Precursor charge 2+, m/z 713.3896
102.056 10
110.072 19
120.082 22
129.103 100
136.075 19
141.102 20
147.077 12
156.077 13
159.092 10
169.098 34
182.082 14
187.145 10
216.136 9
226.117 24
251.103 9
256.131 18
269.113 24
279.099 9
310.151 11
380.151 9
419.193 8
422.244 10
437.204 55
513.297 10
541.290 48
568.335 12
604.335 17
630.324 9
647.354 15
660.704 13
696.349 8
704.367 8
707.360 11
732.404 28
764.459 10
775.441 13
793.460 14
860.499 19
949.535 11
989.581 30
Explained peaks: 182.08 (y1 +Y), 269.11 (y2 +S), 437.20 (y4 +PA), 793.46 (b7), 989.58 (b9 +PV), 251.10 (y2-H2O), 419.19 (y4-H2O), 775.44 (b7-H2O), 187.15 (a2), 256.13 (int(PAS)), 422.24 (int(PQPV)), 647.35 (int(PQPQPV)), 136.08 (Imm-Y)
Best candidate: TLKPQPQPVPASY (confidence 90%)
Theoretical neutral mass: 1424.7664 Da | Explained intensity: 32% | Cleavages seen: 4 of 12 | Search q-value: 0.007 | Organism: Homo sapiens | Measured neutral mass: 1424.765 Da

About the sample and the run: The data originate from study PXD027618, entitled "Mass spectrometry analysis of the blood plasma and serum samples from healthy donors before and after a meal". The sample under study is from Homo sapiens. Sample conditions: material: blood serum; clinical group: healthy; extract: endogenous peptides (below 10 kDa ultrafiltrate, C18 desalted). No protease was added before measurement. Spectra from Q Exactive HF.